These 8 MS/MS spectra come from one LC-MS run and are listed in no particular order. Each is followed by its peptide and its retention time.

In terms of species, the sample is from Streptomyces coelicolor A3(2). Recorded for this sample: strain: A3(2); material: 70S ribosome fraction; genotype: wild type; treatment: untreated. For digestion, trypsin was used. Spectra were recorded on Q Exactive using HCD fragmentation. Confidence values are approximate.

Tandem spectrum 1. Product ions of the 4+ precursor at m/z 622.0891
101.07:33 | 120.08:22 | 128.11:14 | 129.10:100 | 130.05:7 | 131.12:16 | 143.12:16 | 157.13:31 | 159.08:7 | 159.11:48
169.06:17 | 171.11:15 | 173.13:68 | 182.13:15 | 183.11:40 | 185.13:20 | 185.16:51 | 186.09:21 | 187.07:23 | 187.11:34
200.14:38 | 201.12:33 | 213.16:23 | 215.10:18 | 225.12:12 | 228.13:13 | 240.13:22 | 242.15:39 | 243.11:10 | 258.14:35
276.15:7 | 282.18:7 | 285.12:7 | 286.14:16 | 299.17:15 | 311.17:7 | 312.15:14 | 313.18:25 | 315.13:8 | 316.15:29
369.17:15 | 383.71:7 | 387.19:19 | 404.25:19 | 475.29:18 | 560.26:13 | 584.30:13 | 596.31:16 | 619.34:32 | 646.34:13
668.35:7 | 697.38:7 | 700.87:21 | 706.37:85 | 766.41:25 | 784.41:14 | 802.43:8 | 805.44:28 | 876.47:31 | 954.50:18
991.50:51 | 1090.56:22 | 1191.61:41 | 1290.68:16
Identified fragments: {"101.07": "Q immonium", "129.10": "y1-H2O", "185.16": "a2", "213.16": "b2", "243.11": "int GQG", "258.14": "y2-H2O", "276.15": "y2", "286.14": "int VDA", "299.17": "int LGQ", "313.18": "int ALQ", "315.13": "int QGE", "316.15": "int TVD", "387.19": "int GEIS", "404.25": "y3", "475.29": "y4", "584.30": "b6", "596.31": "y12^2+", "619.34": "y6", "697.38": "b7", "700.87": "y14-H2O^2+", "706.37": "y7", "766.41": "y15^2+", "784.41": "b8", "805.44": "y8", "876.47": "y9", "954.50": "b10", "991.50": "y10", "1090.56": "y11", "1191.61": "y12", "1290.68": "y13"}
Best hit: VLGQGEISVALQVTVDAVSGSAKEK
Estimated confidence: 0.99
Retention time: 96.4 min

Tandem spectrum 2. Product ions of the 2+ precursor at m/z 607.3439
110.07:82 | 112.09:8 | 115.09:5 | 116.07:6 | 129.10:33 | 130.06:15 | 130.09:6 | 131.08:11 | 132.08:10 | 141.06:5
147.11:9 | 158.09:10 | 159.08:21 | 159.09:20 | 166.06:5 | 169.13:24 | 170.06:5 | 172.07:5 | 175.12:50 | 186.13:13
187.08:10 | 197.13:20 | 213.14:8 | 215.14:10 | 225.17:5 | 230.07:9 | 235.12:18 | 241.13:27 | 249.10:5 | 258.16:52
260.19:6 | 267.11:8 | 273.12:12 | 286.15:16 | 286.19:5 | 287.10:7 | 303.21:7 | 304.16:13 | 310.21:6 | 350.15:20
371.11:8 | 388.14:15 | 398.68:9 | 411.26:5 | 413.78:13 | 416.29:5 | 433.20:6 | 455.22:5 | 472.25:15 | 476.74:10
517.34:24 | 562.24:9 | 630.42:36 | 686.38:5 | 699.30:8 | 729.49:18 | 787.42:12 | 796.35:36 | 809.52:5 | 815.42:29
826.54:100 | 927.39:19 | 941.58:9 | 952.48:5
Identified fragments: {"112.09": "R-NH3 immonium", "131.08": "a2", "141.06": "b2-H2O", "158.09": "y1-NH3", "159.08": "b2", "175.12": "y1", "273.12": "b3", "286.19": "y2-NH3", "287.10": "int GND", "303.21": "y2", "310.21": "int PVI", "371.11": "b4-NH3", "388.14": "b4", "411.26": "int PVIT", "413.78": "y7^2+", "416.29": "y3", "517.34": "y4", "630.42": "y5", "729.49": "y6", "809.52": "y7-NH3", "826.54": "y7", "941.58": "y8"}
Best hit: TGNDPVITLKR
Estimated confidence: 0.99
Retention time: 26.3 min

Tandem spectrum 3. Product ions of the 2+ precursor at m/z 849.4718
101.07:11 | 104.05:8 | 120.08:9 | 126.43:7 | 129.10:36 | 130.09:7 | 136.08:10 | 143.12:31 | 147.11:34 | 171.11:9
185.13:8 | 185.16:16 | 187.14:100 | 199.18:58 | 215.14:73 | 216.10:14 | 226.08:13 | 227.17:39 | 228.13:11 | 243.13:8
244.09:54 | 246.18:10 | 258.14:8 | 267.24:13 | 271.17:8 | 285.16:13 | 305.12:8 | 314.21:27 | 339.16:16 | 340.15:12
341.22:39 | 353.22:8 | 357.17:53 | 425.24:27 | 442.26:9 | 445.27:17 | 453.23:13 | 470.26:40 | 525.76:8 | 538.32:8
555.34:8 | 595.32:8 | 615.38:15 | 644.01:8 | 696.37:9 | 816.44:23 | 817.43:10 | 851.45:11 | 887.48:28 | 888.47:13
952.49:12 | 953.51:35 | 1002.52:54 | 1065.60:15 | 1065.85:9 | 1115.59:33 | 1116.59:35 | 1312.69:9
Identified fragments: {"129.10": "y1-H2O", "130.09": "y1-NH3", "147.11": "y1", "199.18": "a2", "227.17": "b2", "228.13": "int GLG", "246.18": "y2", "285.16": "int NGL", "339.16": "int LNE-H2O", "341.22": "b3", "357.17": "int LNE", "442.26": "a4", "445.27": "y5", "453.23": "b4-NH3", "470.26": "b4", "615.38": "y7", "887.48": "y10", "952.49": "b9-NH3", "1002.52": "y11", "1115.59": "y12", "1116.59": "y12 isotope"}
Best hit: LLNELLDASNGLGAAVK
Estimated confidence: 0.99
Retention time: 85.0 min

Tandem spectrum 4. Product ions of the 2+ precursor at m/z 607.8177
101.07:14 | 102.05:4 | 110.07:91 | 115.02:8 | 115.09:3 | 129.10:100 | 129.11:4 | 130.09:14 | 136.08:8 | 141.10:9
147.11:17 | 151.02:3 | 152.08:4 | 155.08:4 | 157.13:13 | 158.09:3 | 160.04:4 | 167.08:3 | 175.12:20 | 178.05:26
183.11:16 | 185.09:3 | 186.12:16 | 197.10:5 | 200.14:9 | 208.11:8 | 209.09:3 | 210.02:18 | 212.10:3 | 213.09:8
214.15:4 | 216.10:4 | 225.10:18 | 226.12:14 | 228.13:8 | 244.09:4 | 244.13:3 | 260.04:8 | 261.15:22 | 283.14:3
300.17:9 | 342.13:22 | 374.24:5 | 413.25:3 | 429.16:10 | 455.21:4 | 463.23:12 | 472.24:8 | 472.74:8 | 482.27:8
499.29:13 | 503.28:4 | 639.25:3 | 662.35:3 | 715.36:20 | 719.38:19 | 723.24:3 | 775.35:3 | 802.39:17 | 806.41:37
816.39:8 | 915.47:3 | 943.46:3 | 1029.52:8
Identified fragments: {"102.05": "E immonium", "129.10": "y1-H2O", "130.09": "y1-NH3", "147.11": "y1", "186.12": "b2", "244.13": "y2-NH3", "261.15": "y2", "283.14": "b3-NH3", "300.17": "b3", "374.24": "y3", "413.25": "b4", "482.27": "b5-H2O", "503.28": "y4", "715.36": "y6", "802.39": "y7", "915.47": "y8", "1029.52": "y9"}
Best hit: GKNLSPDEINK
Estimated confidence: 0.99
Retention time: 12.0 min

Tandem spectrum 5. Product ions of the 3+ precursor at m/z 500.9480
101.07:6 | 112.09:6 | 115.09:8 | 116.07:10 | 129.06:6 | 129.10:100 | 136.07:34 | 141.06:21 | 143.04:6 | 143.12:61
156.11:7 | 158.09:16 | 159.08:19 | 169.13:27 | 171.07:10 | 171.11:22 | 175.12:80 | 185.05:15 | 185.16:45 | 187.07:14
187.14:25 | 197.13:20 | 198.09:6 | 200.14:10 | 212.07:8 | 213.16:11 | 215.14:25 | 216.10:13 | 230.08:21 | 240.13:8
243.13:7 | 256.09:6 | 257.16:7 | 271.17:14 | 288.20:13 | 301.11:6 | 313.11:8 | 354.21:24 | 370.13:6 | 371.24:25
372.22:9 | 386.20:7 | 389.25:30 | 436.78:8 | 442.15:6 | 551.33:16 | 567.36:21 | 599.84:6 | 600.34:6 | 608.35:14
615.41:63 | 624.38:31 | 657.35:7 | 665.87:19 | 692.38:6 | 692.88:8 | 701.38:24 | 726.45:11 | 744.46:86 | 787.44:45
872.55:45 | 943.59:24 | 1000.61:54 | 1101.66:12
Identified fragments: {"101.07": "int GA-CO", "112.09": "R-NH3 immonium", "129.06": "int GA", "141.06": "int TG-H2O", "143.12": "a2", "158.09": "y1-NH3", "159.08": "int TG", "171.11": "b2", "175.12": "y1", "187.07": "int AD", "187.14": "int LT-CO", "197.13": "int LT-H2O", "198.09": "int NT-H2O", "200.14": "int AK", "215.14": "int LT", "216.10": "int NT", "230.08": "int DN", "243.13": "int EI", "257.16": "int GAK", "271.17": "y2-NH3", "288.20": "y2", "301.11": "int ADN", "371.24": "y3-H2O", "372.22": "y3-NH3", "386.20": "int GAKE", "389.25": "y3", "436.78": "y7^2+", "551.33": "y10^2+", "599.84": "y11-NH3^2+", "600.34": "y11-NH3^2+ isotope", "608.35": "y11^2+", "615.41": "y5", "657.35": "y12-NH3^2+", "665.87": "y12^2+", "692.38": "y13-H2O^2+", "692.88": "y13-H2O^2+ isotope", "701.38": "y13^2+", "726.45": "y6-H2O", "744.46": "y6", "872.55": "y7", "943.59": "y8", "1000.61": "y9", "1101.66": "y10"}
Best hit: VADNTGAKEILTIR
Estimated confidence: 0.99
Retention time: 40.2 min

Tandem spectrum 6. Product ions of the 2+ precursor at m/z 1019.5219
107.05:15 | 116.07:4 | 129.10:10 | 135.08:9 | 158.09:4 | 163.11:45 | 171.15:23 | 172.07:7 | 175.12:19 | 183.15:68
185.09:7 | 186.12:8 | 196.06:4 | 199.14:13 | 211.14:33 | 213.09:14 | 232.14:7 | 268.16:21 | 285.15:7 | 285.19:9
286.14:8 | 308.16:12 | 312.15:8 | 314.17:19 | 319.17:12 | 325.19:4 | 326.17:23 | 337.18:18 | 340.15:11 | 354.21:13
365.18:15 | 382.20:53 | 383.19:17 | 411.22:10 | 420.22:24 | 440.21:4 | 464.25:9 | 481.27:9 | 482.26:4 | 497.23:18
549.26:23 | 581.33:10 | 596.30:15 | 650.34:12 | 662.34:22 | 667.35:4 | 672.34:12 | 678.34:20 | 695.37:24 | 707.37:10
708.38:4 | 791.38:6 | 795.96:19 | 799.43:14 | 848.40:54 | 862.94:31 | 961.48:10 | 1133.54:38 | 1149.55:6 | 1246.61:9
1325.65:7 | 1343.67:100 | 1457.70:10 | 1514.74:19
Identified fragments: {"158.09": "y1-NH3", "171.15": "a2", "172.07": "int GN", "175.12": "y1", "183.15": "int PL-CO", "185.09": "int DP-CO", "199.14": "b2", "211.14": "int PL", "213.09": "int DP", "232.14": "y2", "268.16": "int PLG", "285.15": "int LGN", "286.14": "int IDG", "312.15": "int VDP", "314.17": "b3", "319.17": "y3", "325.19": "int NPI", "326.17": "int DPL", "382.20": "int PLGN", "383.19": "int DPLG", "411.22": "b4", "420.22": "y4", "440.21": "int NPID", "549.26": "y5", "581.33": "b6", "662.34": "y6", "672.34": "y13^2+", "678.34": "b7-NH3", "695.37": "b7", "791.38": "y7", "848.40": "y8", "862.94": "y17^2+", "961.48": "y9", "1133.54": "y11", "1246.61": "y12", "1325.65": "y13-H2O", "1343.67": "y13", "1457.70": "y14", "1514.74": "y15"}
Best hit: VVDPLGNPIDGLGEIETSGR
Estimated confidence: 0.99
Retention time: 79.7 min

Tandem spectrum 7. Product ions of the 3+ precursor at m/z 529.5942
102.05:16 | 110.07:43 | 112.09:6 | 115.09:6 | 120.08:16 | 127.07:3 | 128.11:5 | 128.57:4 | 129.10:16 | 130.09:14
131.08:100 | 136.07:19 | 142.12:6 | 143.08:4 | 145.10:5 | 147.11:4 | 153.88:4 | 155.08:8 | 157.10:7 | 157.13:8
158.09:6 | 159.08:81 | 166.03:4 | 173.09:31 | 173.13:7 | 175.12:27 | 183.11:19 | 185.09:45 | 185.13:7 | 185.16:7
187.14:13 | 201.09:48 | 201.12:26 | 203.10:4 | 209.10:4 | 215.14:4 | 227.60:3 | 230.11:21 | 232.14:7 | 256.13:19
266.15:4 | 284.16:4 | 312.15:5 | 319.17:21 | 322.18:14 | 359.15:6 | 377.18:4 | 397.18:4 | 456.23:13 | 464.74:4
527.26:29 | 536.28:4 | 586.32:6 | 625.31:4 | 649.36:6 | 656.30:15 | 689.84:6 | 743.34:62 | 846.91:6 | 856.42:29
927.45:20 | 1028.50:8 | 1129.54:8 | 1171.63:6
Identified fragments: {"102.05": "E immonium", "110.07": "H immonium", "112.09": "R-NH3 immonium", "115.09": "int AA-CO", "131.08": "a2", "143.08": "int AA", "145.10": "int TA-CO", "155.08": "int TA-H2O", "157.13": "int AL-CO", "158.09": "y1-NH3", "159.08": "b2", "173.09": "int TA", "173.13": "int VT-CO", "175.12": "y1", "183.11": "int VT-H2O", "185.09": "int TT-H2O", "185.13": "int AL", "201.09": "int AE", "201.12": "int VT", "203.10": "int TT", "209.10": "int AH", "230.11": "b3", "232.14": "y2", "319.17": "y3", "359.15": "b4", "456.23": "y4", "527.26": "y5", "656.30": "y6", "743.34": "y7", "856.42": "y8", "927.45": "y9", "1028.50": "y10"}
Best hit: SAAEVTTALSEAHSGR
Estimated confidence: 0.99
Retention time: 26.9 min

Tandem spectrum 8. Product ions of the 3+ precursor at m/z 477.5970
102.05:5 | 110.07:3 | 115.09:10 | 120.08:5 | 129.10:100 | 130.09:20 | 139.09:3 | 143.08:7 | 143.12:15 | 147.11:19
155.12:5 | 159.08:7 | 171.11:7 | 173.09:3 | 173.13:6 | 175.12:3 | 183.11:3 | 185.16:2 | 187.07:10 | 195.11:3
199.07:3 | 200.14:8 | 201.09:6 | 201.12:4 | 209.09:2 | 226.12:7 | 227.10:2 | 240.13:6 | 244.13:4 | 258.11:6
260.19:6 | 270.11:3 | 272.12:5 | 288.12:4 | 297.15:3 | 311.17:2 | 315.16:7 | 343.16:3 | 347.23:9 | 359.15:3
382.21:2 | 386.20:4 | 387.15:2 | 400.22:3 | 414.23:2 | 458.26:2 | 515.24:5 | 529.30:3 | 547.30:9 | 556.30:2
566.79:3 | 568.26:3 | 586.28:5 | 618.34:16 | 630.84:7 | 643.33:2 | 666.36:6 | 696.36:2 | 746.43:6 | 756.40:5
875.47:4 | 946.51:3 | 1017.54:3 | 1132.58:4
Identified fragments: {"102.05": "E immonium", "129.10": "y1-H2O", "130.09": "y1-NH3", "143.12": "a2", "147.11": "y1", "171.11": "b2", "258.11": "int DAA", "260.19": "y2", "270.11": "int AES-H2O", "272.12": "int AAE", "288.12": "int AES", "315.16": "int AKD", "347.23": "y3", "359.15": "int AAES", "386.20": "int AKDA", "387.15": "int DAAE", "400.22": "int AAEK", "414.23": "b4", "458.26": "y4-H2O", "529.30": "y5-H2O", "547.30": "y5", "556.30": "b6", "566.79": "y11^2+", "618.34": "y6", "630.84": "y12^2+", "666.36": "y13^2+", "746.43": "y7", "875.47": "y8", "946.51": "y9", "1017.54": "y10", "1132.58": "y11"}
Best hit: VAKDAAEKAAESLK
Estimated confidence: 0.99
Retention time: 18.9 min